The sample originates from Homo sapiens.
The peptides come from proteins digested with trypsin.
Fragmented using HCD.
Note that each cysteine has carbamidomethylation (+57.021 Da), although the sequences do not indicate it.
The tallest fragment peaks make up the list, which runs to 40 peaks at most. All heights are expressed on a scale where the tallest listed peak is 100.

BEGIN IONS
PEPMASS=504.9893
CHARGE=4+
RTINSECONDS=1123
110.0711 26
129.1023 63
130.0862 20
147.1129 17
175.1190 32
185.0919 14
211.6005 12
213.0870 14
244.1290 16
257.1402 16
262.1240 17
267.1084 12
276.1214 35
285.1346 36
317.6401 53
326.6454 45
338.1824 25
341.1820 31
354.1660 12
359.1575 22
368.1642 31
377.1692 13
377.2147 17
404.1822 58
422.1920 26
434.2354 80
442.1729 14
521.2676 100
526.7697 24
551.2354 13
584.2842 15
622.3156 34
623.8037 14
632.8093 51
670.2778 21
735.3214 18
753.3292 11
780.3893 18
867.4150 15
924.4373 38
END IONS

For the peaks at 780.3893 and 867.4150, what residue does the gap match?
That is a gap of 87.0257, so it matches serine (S) (residue mass 87.0320).

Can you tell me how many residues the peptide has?
19 residues long.

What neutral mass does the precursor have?
Evaluating 4 × (m/z − 1.00728) gives 2015.928 Da.

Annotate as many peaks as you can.
110.0711 = immonium H; 175.1190 = y1+; 185.0919 = internal-PN[Deamidated]-CO; 211.6005 = b3++; 213.0870 = internal-PN[Deamidated]; 244.1290 = internal-N[Deamidated]K; 257.1402 = a2+; 267.1084 = internal-HE; 276.1214 = b4++; 285.1346 = b2+; 317.6401 = b5-H2O++; 326.6454 = b5++; 341.1820 = internal-PN[Deamidated]K; 368.1642 = b6-H2O++; 377.1692 = b6++; 377.2147 = y3+; 404.1822 = b3-H2O+; 422.1920 = b3+; 434.2354 = y4+; 521.2676 = y5+; 526.7697 = y11++; 551.2354 = b4+; 584.2842 = y12++; 622.3156 = y6+; 623.8037 = y13-H2O++; 632.8093 = y13++; 735.3214 = b6-H2O+; 753.3292 = b6+; 780.3893 = y8+; 867.4150 = y9+; 924.4373 = y10+

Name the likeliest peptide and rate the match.
HFHETTPN[Deamidated]KGSGTTSGTTR (secure, 99%)

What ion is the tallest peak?
m/z 521.2676 is labelled y5+, which refers to the last 5 residues (SGTTR), charge 1+.

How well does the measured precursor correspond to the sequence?
Since the calculated m/z is 504.9897, the error works out to -0.8 ppm.

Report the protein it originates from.
Complement decay-accelerating factor (CD55, P08174), residues 339 to 357.